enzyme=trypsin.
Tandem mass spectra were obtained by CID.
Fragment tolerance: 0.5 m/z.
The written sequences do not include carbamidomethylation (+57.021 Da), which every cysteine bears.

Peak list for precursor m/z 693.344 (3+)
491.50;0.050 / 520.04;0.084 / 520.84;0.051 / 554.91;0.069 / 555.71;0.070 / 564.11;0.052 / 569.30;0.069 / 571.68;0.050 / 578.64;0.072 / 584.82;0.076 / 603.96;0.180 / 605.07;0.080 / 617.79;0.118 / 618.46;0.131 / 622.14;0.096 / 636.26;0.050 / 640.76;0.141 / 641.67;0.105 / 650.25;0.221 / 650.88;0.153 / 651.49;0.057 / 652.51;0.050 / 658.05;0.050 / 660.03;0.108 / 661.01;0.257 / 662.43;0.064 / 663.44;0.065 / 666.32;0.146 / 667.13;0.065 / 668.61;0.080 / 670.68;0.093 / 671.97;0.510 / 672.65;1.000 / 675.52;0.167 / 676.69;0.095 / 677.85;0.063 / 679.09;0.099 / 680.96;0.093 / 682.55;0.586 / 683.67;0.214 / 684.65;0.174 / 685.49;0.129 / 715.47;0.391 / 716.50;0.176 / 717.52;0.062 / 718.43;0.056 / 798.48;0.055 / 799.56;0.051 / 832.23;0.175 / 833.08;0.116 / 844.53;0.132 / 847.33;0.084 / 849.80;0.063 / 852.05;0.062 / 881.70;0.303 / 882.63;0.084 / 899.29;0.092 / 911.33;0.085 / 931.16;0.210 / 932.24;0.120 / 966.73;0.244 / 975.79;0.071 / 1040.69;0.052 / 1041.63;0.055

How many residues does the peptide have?
18 amino acid residues.

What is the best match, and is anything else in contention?
M(ox)VERHEIEGHEPMAVVAK
ID confidence: 0.99

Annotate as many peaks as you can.
618.46 is y6; 715.47 is y7 +P; 844.53 is y8 +E; 491.50 is y9^2 +H; 520.04 is y10^2 +G; 640.76 is y12^2 +IE; 852.05 is y15^2 +RHE; 798.48 is b6; 911.33 is b7 +I; 1040.69 is b8 +E; 617.79 is b10^2 +GH; 682.55 is b11^2 +E; 832.23 is b14^2 +PMA; 881.70 is b15^2 +V; 931.16 is b16^2 +V; 716.50 is y7 isotope